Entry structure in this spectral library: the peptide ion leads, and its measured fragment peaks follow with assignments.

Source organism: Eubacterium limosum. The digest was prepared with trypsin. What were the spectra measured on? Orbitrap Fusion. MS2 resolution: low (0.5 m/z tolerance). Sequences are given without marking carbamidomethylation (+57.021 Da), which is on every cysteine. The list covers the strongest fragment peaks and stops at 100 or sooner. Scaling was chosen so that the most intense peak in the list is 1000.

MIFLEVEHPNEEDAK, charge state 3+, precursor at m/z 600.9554
217.10 64 a2, 218.06 19, 245.09 68 b2, 251.07 40, 252.10 10,
279.16 17, 392.22 24 b3, 419.19 12, 420.10 12, 452.34 13,
461.24 276 y8-H2O++, 462.21 14, 470.46 17, 505.15 11, 515.24 13,
519.62 22, 533.14 12, 534.47 23, 542.13 17, 543.26 29,
546.91 16, 547.92 21, 548.87 18, 559.19 13, 563.24 12,
565.06 36, 566.37 19, 569.54 19, 570.22 20, 571.00 13,
574.48 138 y5-NH3, 575.24 41, 576.11 17, 578.42 12, 579.37 88,
580.39 39, 581.42 20, 584.29 39 y10++, 585.04 17, 586.01 19,
589.78 13, 591.53 95 y5, 592.34 19 y5 isotope, 593.65 16, 619.30 15,
620.26 10, 648.69 41, 649.49 38, 660.39 18, 665.85 22,
670.31 12, 702.61 11, 705.47 138 y6 or y12++, 706.25 28, 733.57 10,
744.60 14, 764.33 12, 779.00 1000 y13++, 779.92 151, 780.82 10,
781.43 11, 792.46 22 b13++, 793.43 14, 796.32 10, 835.54 82 y14++,
836.50 18, 862.10 11, 920.48 27, 921.42 60, 922.38 41
Reliability: 99%

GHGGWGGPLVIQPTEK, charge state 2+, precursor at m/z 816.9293
274.35 40, 281.17 24 a4, 284.30 20, 310.17 20, 355.06 87,
356.14 66, 357.18 139, 377.30 35 y3, 396.25 22, 428.29 72,
429.19 23, 438.12 23, 456.29 81 y4-H2O, 458.35 16, 460.10 52,
467.21 16, 474.36 259 y4, 475.36 74 y4 isotope, 477.46 21, 481.56 16,
495.33 92 b5, 496.32 18 b5 isotope, 534.40 40 b6-H2O, 541.58 23 y10++, 551.29 23,
552.42 40 b6, 584.34 89 y5-H2O, 585.30 140 y5-NH3, 586.41 15 y5-NH3 isotope, 602.37 94 y5,
603.18 37 y5 isotope, 609.29 69 b7, 613.92 21, 621.94 24, 638.02 23,
651.35 22, 654.24 39, 671.38 19, 689.08 25, 704.67 16,
706.65 23, 715.42 177 y6, 716.38 79 y6 isotope, 720.00 94 y14++, 737.98 28,
743.72 60, 751.54 23, 756.47 19, 762.17 34, 764.70 108,
781.82 54, 788.44 27, 790.68 44, 791.33 22, 792.05 20,
793.62 26, 794.26 19, 798.79 39, 799.42 991, 800.03 1000,
801.06 72, 808.02 246 precursor-H2O++, 883.53 73, 900.67 33 b10-H2O, 907.47 19,
918.56 211 b10, 919.44 56 b10 isotope, 944.23 18, 958.05 23, 965.41 17,
980.95 19, 983.62 16, 996.75 27, 1013.49 22, 1024.73 97 y9,
1025.78 46 y9 isotope, 1031.62 239 b11, 1032.61 151 b11 isotope, 1033.67 32, 1058.64 17,
1081.67 116 y10, 1082.54 35 y10 isotope, 1124.69 27, 1132.58 17, 1138.68 333 y11,
1139.74 63 y11 isotope, 1141.47 52, 1159.57 517 b12, 1160.63 208 b12 isotope, 1161.72 18,
1324.84 55 y12, 1325.81 45 y12 isotope, 1358.80 25, 1381.76 39 y13, 1382.83 48,
1438.89 337 y14, 1439.85 92 y14 isotope, 1441.26 15, 1452.74 20, 1487.86 22
Reliability: 99%

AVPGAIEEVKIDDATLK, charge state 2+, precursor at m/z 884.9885
373.05 15, 414.29 12, 432.36 17, 468.51 18, 535.86 13,
547.39 26 y5, 548.26 15, 629.40 11, 662.45 23 y6, 678.97 12,
683.50 14, 722.90 11, 736.31 33, 737.36 24, 744.29 12,
749.39 14, 767.42 19, 790.87 39, 792.13 38, 798.89 13,
800.07 1000 y15++, 800.93 23, 801.60 29, 804.05 35, 805.59 60,
814.40 13, 816.14 29, 818.78 28, 820.11 12, 830.66 18,
831.89 206, 832.87 21, 835.34 14, 836.84 27, 837.68 29,
840.91 10, 847.85 12, 849.61 180 y16++, 850.76 75, 852.03 22,
853.99 17, 855.35 11, 859.05 27, 860.20 24, 861.13 16,
863.37 27, 864.48 13, 866.56 38 b9, 869.74 24, 871.66 15,
872.65 12, 875.63 16, 876.40 29, 892.57 14, 903.36 21,
904.60 15, 927.39 14, 934.52 29, 935.39 63, 937.40 28,
945.75 34, 966.01 12, 976.57 15, 992.68 16, 1002.65 19,
1015.53 34, 1016.68 12, 1017.57 19, 1032.50 52, 1033.39 32,
1050.39 12, 1052.35 14, 1053.20 17, 1054.72 13, 1061.25 20,
1071.26 16, 1072.52 14, 1078.42 15, 1106.71 15, 1107.68 18,
1129.61 16, 1131.57 27 y10, 1161.54 17, 1167.62 15, 1222.68 37 b12,
1252.33 13, 1260.59 51 y11, 1261.85 12, 1337.73 25 b13, 1338.83 22 b13 isotope,
1340.72 11, 1347.53 13, 1348.51 22
Reliability: 99%